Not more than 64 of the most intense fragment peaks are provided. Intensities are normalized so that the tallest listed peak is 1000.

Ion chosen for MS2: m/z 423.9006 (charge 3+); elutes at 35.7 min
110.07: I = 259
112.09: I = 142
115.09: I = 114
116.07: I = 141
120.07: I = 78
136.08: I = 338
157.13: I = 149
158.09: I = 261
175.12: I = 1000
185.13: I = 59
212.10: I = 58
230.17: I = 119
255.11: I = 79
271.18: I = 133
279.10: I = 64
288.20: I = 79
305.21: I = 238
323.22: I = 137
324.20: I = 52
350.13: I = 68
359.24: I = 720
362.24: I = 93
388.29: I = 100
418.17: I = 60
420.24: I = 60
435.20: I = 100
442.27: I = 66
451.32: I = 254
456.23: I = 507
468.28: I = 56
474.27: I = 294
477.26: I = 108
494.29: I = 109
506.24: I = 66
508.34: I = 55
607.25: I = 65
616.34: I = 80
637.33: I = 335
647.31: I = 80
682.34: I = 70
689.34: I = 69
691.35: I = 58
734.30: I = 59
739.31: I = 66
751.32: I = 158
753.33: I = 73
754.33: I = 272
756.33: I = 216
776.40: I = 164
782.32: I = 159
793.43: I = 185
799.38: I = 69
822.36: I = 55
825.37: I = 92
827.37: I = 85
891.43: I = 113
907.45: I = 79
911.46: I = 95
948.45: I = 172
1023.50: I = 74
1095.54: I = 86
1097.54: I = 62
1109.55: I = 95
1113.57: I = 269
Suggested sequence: (tmtpro)-GDRYDAIR
ID confidence: 99%
Modified residues: a TMTpro tag on the N-terminus | Chemical formula: C48[13C]7H89N15[15N]2O17 | Calculated mass: 1268.6798 Da | Mass error: +0.1 ppm | Bond coverage: 7 of 7 | Protein match: Ubiquitin-like modifier-activating enzyme 6 (Uba6, Q8C7R4) | Residues: 440-447 | Neutral mass: 1268.680 Da
Fragment ions:
m/z 175.12: y1
m/z 359.24: y3
m/z 456.23: b5^2
m/z 136.08: imm(Y)
m/z 637.33: y5
m/z 474.27: y4
m/z 158.09: y1-17
m/z 305.21: cleaved tag
m/z 793.43: y6
m/z 776.40: y6-17
m/z 157.13: int. AI-28
m/z 112.09: imm(R-17)
m/z 271.18: y2-17
m/z 891.43: y7-17
m/z 477.26: b2
m/z 435.20: int. DRY
m/z 911.46: b5
m/z 362.24: b1
m/z 616.34: b3-17
m/z 288.20: y2
m/z 350.13: int. YDA
m/z 506.24: int. RYDA
m/z 279.10: int. YD
m/z 185.13: int. AI

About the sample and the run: The sample was sourced from Mus musculus. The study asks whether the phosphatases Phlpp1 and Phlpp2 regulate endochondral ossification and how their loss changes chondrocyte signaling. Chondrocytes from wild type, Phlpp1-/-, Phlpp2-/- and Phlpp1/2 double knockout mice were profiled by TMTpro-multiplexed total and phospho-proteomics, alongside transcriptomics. Sample conditions: material: chondrocytes; extract: total protein (unenriched); fraction: 04. The peptides result from digestion with trypsin. Spectra from Orbitrap Fusion Lumos.